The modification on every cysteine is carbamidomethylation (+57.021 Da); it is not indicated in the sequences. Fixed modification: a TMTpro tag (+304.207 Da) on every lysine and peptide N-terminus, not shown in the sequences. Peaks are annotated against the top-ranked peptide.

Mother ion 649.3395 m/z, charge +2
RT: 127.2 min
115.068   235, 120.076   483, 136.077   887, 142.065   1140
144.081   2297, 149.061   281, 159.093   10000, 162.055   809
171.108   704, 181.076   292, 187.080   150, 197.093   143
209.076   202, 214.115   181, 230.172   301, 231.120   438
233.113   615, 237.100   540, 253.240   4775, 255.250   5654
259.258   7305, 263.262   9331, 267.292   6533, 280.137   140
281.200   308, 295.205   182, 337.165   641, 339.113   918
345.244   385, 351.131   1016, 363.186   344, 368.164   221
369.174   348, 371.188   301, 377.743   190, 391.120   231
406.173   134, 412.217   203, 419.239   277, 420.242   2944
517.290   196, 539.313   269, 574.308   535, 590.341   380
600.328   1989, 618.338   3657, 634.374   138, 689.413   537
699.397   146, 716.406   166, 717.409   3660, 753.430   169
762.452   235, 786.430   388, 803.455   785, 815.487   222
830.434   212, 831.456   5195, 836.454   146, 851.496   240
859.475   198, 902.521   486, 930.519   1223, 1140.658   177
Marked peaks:
  368.16 y(2)
  420.24 b(1)
  517.29 b(2)
  618.34 b(3)
  717.41 b(4)
  831.46 b(5)
  930.52 b(6)
  600.33 b(3)-H2O
  699.40 b(4)-H2O
  590.34 a(3)
  689.41 a(4)
  803.46 a(5)
  902.52 a(6)
  412.22 int PTVN
  136.08 imm(Y)
  159.09 imm(W)
Interpretation: DPTVNVWY, probability 98%
Elemental formula: C55[13C]7H89N11[15N]2O17 | Error: -2.3 ppm | Bond coverage: 6 of 7 | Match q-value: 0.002 | Protein: Eukaryotic translation initiation factor 3 subunit I (Eif3i, A0A8C2MPX7) | Location: 40-47 | Taxon: Cricetulus griseus | Observed mass: 1296.664 Da | Specificity: one end was not made by the enzyme | Residues the ladder does not order: W7-Y8

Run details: Species: Cricetulus griseus. Cell pellets lysed in RIPA, reduced/alkylated, on-bead trypsin digestion (KingFisher), TMTpro 16plex labeling, mixed, high-pH reversed-phase fractionation; nanoLC on Aurora C18 column with timsTOF Pro in DDA-PASEF positive mode. Experimental condition: run type: fraction series; strain: CHO-K1 GS; material: cells; extract: tryptic peptides, high pH reversed-phase fraction; fraction: fraction 2. Enzyme used for proteolysis: trypsin. Acquisition was done on timsTOF Pro.